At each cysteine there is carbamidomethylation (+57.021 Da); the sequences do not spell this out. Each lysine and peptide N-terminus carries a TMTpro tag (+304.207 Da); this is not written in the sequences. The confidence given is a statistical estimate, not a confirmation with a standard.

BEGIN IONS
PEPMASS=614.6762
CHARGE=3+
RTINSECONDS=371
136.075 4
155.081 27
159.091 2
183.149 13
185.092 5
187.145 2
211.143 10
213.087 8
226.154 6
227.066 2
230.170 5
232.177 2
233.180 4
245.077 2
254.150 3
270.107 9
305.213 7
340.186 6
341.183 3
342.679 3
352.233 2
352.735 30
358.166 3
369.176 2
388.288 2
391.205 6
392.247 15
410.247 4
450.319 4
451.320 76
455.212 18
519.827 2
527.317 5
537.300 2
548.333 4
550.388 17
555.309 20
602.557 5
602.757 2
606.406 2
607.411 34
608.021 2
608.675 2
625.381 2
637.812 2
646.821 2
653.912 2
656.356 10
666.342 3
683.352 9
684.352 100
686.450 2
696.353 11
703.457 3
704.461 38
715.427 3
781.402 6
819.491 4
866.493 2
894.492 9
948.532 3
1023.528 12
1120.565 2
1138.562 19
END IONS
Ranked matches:
1) SYEPLEDPGVK (confidence 0.99)
Chemical formula: C71[13C]14H134N14[15N]4O26
Calculated monoisotopic mass: 1841.0068 Da
Matched intensity: 85%
Cleavages seen: 10 of 10
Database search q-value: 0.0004
Source protein: Transaldolase (TALDO1, P37837)
Protein positions: 205-215
Organism: Homo sapiens
Neutral mass: 1841.007 Da
Order not shown by the fragments: none
Assignments:
136.075 imm(Y)
155.081 internal PG
183.149 internal PL-28
185.092 internal DP-28
211.143 internal PL
213.087 internal DP
227.066 internal ED-18
245.077 internal ED
254.150 internal PGV
270.107 internal DPG
305.213 tag ion
340.186 internal EPL
352.735 y4^2
369.176 internal DPGV
392.247 b1
410.247 y5^2
451.320 y1
455.212 internal PLED
527.317 a2
537.300 b2-18
550.388 y2
555.309 b2
607.411 y3
608.675 parent-18^3
656.356 a3
666.342 b3-18
684.352 b3
686.450 y4-18
704.461 y4
781.402 b4
819.491 y5
866.493 a5
894.492 b5
948.532 y6
1023.528 b6
1138.562 b7

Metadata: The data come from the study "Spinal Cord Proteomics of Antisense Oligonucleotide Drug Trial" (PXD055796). Sample species: Homo sapiens. Conditions of this sample: run type: fraction series; material: spinal cord tissue; extract: high-pH reversed-phase peptide fraction; fraction: 58. The sample was digested using trypsin. The fragmentation method was HCD, and the measurements were made on Orbitrap Astral.